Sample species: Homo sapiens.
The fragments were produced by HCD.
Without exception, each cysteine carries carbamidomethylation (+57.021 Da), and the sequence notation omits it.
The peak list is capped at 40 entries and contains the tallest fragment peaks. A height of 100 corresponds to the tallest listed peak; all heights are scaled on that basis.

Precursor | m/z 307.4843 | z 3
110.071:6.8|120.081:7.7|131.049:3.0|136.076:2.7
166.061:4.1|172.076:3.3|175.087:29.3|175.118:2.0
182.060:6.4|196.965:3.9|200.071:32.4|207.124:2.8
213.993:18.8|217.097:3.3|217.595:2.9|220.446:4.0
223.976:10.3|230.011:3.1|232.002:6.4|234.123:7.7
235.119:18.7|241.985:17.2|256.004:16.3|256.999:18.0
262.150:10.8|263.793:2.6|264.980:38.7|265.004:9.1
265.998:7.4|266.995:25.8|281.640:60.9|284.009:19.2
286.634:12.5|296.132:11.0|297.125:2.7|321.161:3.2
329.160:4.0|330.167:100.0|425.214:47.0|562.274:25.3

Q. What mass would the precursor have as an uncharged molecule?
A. 919.431 Da, found by subtracting 1.00728 from the m/z and multiplying the difference by 3.

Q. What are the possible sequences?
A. NFPHYSR
Estimated probability: 99%
Alternatives: nothing close

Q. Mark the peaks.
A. {"110.071": "immonium H", "120.081": "immonium F", "136.076": "immonium Y", "175.118": "y1+", "207.124": "internal PH-CO", "220.446": "y5+++", "234.123": "a2+", "235.119": "internal PH", "262.150": "y2+", "281.640": "y4++", "321.161": "y5-H2O++", "330.167": "y5++", "425.214": "y3+", "562.274": "y4+"}